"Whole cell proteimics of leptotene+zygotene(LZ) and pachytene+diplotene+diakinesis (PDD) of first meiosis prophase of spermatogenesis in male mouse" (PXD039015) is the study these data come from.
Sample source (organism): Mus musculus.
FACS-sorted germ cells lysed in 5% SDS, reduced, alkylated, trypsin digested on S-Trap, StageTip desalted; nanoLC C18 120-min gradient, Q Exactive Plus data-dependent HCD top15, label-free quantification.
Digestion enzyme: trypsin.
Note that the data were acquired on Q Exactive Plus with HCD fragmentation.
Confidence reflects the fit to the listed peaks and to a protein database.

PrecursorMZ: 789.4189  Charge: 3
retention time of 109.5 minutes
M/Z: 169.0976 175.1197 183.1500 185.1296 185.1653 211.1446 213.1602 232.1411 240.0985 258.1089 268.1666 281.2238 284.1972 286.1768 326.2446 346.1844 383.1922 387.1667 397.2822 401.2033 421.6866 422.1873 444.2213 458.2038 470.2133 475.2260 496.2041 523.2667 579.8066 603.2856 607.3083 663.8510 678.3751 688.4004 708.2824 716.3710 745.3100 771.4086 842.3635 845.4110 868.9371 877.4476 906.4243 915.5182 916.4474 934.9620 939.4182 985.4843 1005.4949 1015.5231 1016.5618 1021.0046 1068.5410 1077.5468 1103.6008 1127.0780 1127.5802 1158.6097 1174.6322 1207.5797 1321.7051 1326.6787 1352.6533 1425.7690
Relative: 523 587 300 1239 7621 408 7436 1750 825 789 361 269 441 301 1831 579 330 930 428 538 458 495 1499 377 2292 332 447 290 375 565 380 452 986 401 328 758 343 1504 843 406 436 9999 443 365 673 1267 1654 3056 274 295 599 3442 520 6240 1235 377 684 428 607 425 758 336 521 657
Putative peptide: IVLATDPDADRLAVAELQENGR (confidence 0.99)
Theoretical neutral mass: 2365.2238 Da; Intensity explained: 74%; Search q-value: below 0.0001; Order not fixed by the main ion series: P7-D8, A9-D10, R11-A13
Explained peaks: {"y1": 175.1197, "y2": 232.1411, "y3": 346.1844, "y4": 475.2260, "y5": 603.2856, "y6": 716.3710, "y7": 845.4110, "y8": 916.4474, "y9": 1015.5231, "y12++": 678.3751, "y14++": 771.4086, "y16++": 877.4476, "y17++": 934.9620, "y18++": 985.4843, "y19++": 1021.0046, "y20++": 1077.5468, "y21++": 1127.0780, "b2": 213.1602, "b3": 326.2446, "b4": 397.2822, "y4-NH3": 458.2038, "y10-H2O": 1068.5410, "y16-NH3++": 868.9371, "a2": 185.1653, "internal-LA": 185.1296, "internal-QE-H2O": 240.0985, "internal-QE": 258.1089, "internal-LAT-H2O": 268.1666, "internal-VLA": 284.1972, "internal-LAT": 286.1768, "internal-LATD": 401.2033, "y21++ iso1": 1127.5802}